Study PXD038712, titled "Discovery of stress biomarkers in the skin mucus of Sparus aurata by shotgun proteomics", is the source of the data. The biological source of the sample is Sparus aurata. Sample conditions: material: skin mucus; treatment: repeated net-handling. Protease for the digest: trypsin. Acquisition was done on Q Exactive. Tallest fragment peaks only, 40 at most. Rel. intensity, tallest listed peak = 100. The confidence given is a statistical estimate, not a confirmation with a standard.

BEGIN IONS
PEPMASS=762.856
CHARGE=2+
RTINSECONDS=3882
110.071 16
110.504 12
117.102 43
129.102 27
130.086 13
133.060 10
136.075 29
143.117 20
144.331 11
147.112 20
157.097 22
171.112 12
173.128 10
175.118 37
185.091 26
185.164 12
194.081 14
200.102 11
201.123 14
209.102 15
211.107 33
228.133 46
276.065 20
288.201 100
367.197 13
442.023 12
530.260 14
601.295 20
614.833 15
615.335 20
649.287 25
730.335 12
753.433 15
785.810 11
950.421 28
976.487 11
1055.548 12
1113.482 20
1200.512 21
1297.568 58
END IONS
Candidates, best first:
1) VQPSYGYEAYGYK 0.99
PTMs: none; Elemental formula: C72H97N15O22; Calculated mass: 1523.6933 Da; Bond coverage: 9 of 12; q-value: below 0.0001; Taxon: Sparus aurata; Neutral mass: 1523.697 Da
Explained peaks: y11+ (1297.568), b2+ (228.133), b2-NH3+ (211.107), immonium Y (136.075), y8+ (950.421), y1-H2O+ (129.102), int. PS (185.091), y11++ (649.287), int. PS-CO (157.097), y10+ (1200.512), y9+ (1113.482), y1+ (147.112), y5+ (601.295), y4+ (530.260), y1-NH3+ (130.086), y3+ (367.197), y6+ (730.335)